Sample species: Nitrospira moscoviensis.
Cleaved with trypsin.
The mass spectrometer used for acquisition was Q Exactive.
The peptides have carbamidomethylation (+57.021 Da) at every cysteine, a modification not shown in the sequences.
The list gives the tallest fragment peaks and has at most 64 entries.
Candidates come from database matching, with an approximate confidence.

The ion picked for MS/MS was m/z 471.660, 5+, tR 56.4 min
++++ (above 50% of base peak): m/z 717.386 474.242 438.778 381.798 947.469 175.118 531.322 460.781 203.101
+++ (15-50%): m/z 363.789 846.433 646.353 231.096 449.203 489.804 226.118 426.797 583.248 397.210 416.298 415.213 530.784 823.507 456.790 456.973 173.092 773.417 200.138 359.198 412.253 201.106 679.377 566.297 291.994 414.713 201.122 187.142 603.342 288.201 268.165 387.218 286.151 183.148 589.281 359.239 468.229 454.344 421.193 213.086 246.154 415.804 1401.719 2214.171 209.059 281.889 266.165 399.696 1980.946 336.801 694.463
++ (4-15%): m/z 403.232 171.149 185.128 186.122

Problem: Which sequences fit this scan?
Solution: KIGKPAVEPMATALTEADDRLK, high, 99%

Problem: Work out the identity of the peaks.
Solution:
m/z 717.386: y6
m/z 474.242: y8^2+
m/z 947.469: y8
m/z 531.322: y4
m/z 460.781: b9^2+
m/z 846.433: y7
m/z 646.353: y5
m/z 397.210: internal-PAVE
m/z 416.298: y3
m/z 415.213: y7-NH3^2+
m/z 530.784: y9^2+
m/z 823.507: b8
m/z 200.138: y3-NH3^2+
m/z 359.198: y6^2+
m/z 412.253: b8^2+
m/z 566.297: y10^2+
m/z 414.713: y7-H2O^2+
m/z 603.342: b12-H2O^2+
m/z 268.165: internal-PAV
m/z 266.165: y4^2+
m/z 694.463: b7